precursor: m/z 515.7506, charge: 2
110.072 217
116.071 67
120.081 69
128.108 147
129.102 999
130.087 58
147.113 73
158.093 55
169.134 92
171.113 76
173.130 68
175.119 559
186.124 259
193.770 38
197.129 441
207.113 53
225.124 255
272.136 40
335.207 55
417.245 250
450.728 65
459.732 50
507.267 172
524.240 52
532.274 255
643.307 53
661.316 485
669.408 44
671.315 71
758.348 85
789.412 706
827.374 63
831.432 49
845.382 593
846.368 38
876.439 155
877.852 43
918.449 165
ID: GKSSFFSDR
ID confidence: 99%
Modifications: none; Elemental formula: C45H67N13O15; Mass error: -1.3 ppm; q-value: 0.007; From protein: ATP-dependent RNA helicase DDX3X (DDX3X, O00571); Protein's organism: Homo sapiens; Order not fixed by the main ion series: G1-K2, F5-D8
Annotation: 175.119 -> y1, 671.315 -> y5, 758.348 -> y6, 845.382 -> y7, 186.124 -> b2, 158.093 -> y1-NH3, 272.136 -> y2-H2O, 827.374 -> y7-H2O, 120.081 -> imm(F)

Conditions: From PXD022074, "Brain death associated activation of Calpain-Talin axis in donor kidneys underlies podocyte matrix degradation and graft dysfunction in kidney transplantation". In terms of species, the sample is from Homo sapiens. Recorded for this sample: run type: fraction series; material: kidney cortex biopsy, pooled; fraction: gel slice 10. Peptides were generated by digestion with trypsin. The instrument in this experiment was Q Exactive HF.